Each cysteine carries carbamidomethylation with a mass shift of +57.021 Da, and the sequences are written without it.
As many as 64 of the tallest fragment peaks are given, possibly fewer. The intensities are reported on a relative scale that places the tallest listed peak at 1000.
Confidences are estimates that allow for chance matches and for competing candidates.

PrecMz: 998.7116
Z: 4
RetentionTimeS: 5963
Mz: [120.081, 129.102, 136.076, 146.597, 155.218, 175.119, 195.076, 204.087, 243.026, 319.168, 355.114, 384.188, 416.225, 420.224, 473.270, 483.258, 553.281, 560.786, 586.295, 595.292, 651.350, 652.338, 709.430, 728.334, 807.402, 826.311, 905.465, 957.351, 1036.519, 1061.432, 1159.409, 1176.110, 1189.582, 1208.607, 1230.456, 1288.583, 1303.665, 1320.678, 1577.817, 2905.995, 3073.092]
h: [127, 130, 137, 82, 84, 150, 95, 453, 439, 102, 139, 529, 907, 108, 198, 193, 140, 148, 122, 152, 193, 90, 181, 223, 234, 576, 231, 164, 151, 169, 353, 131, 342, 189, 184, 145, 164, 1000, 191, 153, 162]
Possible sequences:
1. KSAVSPSTFNTSIPTNAVSVVSSVDSAQASDMGGES[+79.9663]PGSR (confidence 90%)
Modifications: phosphorylation on S36 | Molecular formula: C161H264N47O67PS | Monoisotopic mass: 3990.8154 Da | Error: +0.5 ppm | Intensity explained: 61% | Bond coverage: 11 of 39 | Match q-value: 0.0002 | Source protein: Lipopolysaccharide-responsive and beige-like anchor protein (LRBA, P50851) | Protein's organism: Homo sapiens | Neutral mass: 3990.817 Da
Peak assignments:
ion	m/z
immonium F	120.081
y1	175.119
y3	319.168
internal-PTNA	384.188
y4	416.225
b5	473.270
internal-PTNAV	483.258
b11^2	560.786
b12-H2O^2	595.292
y8-H3PO4	728.334
y8	826.311
b9	905.465
y9	957.351
y11-H3PO4	1061.432
y11	1159.409
b12-H2O	1189.582
y12	1230.456
b13-NH3	1303.665
b13	1320.678

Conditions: The sample material stems from Homo sapiens. The sample: strain: Nalm-6; material: leukaemia cells isolated from co-culture; health: acute lymphoblastic leukaemia; medium: RPMI 1640 with 10% FBS; extract: phosphopeptides (TiO2 enrichment). Peptides were generated by digestion with trypsin. Which instrument? Q Exactive.